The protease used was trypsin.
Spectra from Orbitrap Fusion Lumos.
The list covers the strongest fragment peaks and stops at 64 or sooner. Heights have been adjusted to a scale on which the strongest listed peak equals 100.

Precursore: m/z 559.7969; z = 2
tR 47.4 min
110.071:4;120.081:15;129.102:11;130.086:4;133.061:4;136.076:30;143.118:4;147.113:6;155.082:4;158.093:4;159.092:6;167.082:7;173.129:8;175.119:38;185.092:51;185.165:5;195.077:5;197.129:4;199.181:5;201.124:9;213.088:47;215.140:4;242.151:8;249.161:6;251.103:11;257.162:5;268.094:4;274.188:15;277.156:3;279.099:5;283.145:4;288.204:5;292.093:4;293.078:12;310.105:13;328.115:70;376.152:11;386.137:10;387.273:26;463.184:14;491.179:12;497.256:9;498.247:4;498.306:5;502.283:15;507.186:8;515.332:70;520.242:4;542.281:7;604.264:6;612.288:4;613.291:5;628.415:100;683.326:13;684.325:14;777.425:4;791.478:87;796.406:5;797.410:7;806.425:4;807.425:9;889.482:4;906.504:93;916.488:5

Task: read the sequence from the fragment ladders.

The precursor, m/z 559.7969 with charge state 2+, has neutral mass 1117.579 Da.

Here is the y series, read from the C-terminus and starting from water plus a proton (19.018):
y1 175.119: +156.101 = R
y2 274.188: +99.069 = V
y3 387.273: +113.085 = L/I
y4 515.332: +128.059 = Q
y5 628.415: +113.083 = L/I
y6 791.478: +163.063 = Y
y7 906.504: +115.026 = D
Gap between the last y ion and the whole peptide (MH+): 212.08 = a gap that fits D + P (order open)

b ladder, read from the N-terminal end, beginning with a proton (1.007):
b2 213.088: +212.081 = a gap that fits D + P (order open)
b3 328.115: +115.027 = D
b4 491.179: +163.064 = Y
b5 604.264: +113.085 = L/I

Sequence with mass gaps: <212.081>DYLQLVR. Leu and Ile weigh the same, so both are written L.

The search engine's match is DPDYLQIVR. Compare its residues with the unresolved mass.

212.081 Da is DP, whose residues add up to 212.080.
Peptide mass: 1117.577 Da (calculated).

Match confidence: confident, 99%
Peaks accounted for: 628.415 y(5); 906.504 y(7); 791.478 y(6); 515.332 y(4); 328.115 b(3); 185.092 a(2); 213.088 b(2); 175.119 y(1); 136.076 imm(Y); 387.273 y(3); 274.188 y(2); 502.283 y(8)(2+); 463.184 a(4); 310.105 b(3)-H2O; 491.179 b(4); 251.103 int. DY-CO; 376.152 int. PDY; 242.151 int. LQ; 249.161 int. YL-CO; 604.264 b(5); 195.077 b(2)-H2O; 498.306 y(4)-NH3; 257.162 y(2)-NH3; 279.099 int. DY; 889.482 y(7)-NH3; 158.093 y(1)-NH3; 520.242 int. DYLQ; 277.156 int. YL